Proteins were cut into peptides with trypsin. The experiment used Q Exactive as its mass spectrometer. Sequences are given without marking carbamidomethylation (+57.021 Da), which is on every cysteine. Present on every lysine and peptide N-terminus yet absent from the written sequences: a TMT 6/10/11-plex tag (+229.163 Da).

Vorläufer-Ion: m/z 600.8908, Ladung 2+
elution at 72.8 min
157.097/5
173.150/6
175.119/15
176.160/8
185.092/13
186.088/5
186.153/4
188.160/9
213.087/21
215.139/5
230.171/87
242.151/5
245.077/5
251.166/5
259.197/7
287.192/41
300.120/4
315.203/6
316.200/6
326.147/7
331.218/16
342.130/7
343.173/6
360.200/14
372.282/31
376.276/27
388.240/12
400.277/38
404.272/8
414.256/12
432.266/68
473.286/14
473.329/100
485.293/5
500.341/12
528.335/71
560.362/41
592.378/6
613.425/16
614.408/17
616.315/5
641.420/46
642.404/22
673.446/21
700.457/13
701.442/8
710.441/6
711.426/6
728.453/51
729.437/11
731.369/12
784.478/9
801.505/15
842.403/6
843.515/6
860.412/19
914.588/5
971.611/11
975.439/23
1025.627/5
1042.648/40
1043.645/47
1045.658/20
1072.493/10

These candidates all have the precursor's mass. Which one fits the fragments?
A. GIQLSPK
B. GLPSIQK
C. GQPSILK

A; GIQLSPK.

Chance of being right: 99%
Ions assigned: 376.276 is y1, 473.329 is y2, 560.362 is y3, 673.446 is y4, 801.505 is y5, 914.588 is y6, 287.192 is b1, 400.277 is b2, 528.335 is b3, 641.420 is b4, 728.453 is b5, 784.478 is y5-NH3, 710.441 is b5-H2O, 711.426 is b5-NH3, 259.197 is a1, 372.282 is a2, 500.341 is a3, 613.425 is a4, 700.457 is a5, 592.378 is parent-NH3²⁺, 157.097 is internal SP-CO, 185.092 is internal SP, 242.151 is internal IQ, 230.171 is intact tag